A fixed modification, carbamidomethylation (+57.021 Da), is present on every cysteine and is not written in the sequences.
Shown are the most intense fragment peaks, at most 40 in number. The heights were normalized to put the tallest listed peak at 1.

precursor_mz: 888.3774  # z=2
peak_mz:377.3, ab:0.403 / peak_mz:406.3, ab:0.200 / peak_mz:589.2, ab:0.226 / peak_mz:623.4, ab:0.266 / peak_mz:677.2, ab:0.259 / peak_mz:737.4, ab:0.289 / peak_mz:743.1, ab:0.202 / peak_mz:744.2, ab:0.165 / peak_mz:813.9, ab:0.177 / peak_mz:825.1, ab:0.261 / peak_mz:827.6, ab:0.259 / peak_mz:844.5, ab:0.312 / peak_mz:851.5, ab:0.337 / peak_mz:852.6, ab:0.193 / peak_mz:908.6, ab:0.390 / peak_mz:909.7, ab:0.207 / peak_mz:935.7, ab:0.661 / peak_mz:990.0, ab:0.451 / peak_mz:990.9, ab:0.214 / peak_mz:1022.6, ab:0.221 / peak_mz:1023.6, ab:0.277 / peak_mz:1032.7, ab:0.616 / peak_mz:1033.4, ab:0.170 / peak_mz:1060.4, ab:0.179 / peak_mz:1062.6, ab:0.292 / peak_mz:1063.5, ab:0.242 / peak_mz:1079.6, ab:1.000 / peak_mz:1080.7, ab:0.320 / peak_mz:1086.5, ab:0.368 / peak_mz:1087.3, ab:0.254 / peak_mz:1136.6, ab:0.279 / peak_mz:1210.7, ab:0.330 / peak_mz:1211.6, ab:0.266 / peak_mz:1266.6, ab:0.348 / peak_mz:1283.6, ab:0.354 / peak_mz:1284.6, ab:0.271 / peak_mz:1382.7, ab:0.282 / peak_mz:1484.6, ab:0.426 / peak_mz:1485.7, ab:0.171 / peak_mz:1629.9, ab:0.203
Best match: QYGGCMGNGNNFVTEK
Certainty: confident
Chemical formula: C73H110N22O26S2
Calculated mass: 1774.7403 Da
Bonds covered: 10 of 15
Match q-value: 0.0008
Protein: Protein AMBP (AMBP, P02760)
Residues: 260-275
Observed mass: 1774.740 Da
Peptide ends: one end was not made by the enzyme
Residues whose order the peaks leave open: Q1-Y2, F12-V13, T14-K16
Peak annotations: y3 377.3, b4 406.3, y5 623.4, y6 737.4, y14^2 743.1, y7 851.5, y7 iso1 852.6, y8 908.6, y8 iso1 909.7, y9 1022.6, y10-17 1062.6, y10-17 iso1 1063.5, y10 1079.6, y10 iso1 1080.7, y11 1210.7, y11 iso1 1211.6, y14 1484.6, y14 iso1 1485.7, b15 or y15-18 1629.9

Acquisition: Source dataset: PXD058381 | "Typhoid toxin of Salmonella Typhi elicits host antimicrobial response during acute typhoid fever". In terms of species, the sample is from Homo sapiens. Sample conditions: material: blood plasma, immunodepleted of 14 abundant proteins. Protein digestion was performed with trypsin. Instrument used: LTQ Orbitrap Elite. Fragmentation used: CID. MS2 resolution: low (0.5 m/z tolerance).